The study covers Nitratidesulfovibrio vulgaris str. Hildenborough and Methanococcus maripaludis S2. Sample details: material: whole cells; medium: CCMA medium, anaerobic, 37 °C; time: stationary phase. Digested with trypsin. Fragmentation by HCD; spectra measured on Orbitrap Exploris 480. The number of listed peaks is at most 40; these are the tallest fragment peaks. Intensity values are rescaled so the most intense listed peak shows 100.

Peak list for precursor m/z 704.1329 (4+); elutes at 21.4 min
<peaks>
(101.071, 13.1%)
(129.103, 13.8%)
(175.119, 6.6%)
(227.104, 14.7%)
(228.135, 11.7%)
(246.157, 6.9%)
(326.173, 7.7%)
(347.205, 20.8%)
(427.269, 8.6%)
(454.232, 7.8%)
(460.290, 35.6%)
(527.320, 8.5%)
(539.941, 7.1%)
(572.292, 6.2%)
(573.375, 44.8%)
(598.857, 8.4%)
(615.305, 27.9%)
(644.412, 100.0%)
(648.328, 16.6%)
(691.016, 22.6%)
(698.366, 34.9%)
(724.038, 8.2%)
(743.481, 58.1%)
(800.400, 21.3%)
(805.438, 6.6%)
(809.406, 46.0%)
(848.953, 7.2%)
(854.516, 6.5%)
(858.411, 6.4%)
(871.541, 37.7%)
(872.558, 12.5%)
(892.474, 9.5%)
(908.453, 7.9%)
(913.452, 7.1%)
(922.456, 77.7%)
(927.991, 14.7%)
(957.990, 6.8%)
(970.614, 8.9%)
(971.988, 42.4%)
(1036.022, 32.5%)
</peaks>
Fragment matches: y1 175.119, y2 246.157, y3 347.205, y4 460.290, y5 573.375, y6 644.412, y7 743.481, y8 871.541, y9 970.614, y11^2+ 598.857, b5 527.320, b16^2+ 809.406, b16^3+ 539.941, b17^3+ 572.292, b18^2+ 922.456, b18^3+ 615.305, b19^2+ 971.988, b19^3+ 648.328, b20^2+ 1036.022, b20^3+ 691.016, b21^3+ 724.038, y8-17 854.516, y8-18^2+ 427.269, b16-18^2+ 800.400, b18-18^2+ 913.452, int. PE 227.104, int. VQ 228.135, int. PEV 326.173, int. PEVQ 454.232, immonium Q 101.071
Candidate peptides: {"KAVIDAHAKHEGDTGSPEVQVALLTAR": "probable, 90%"}
Mods: none; Calculated monoisotopic mass: 2812.4832 Da; Precursor mass error: +6.9 ppm; Bonds covered: 12 of 26; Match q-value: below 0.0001; Measured neutral mass: 2812.502 Da; Order taken from the database: K1-D5, A6-S16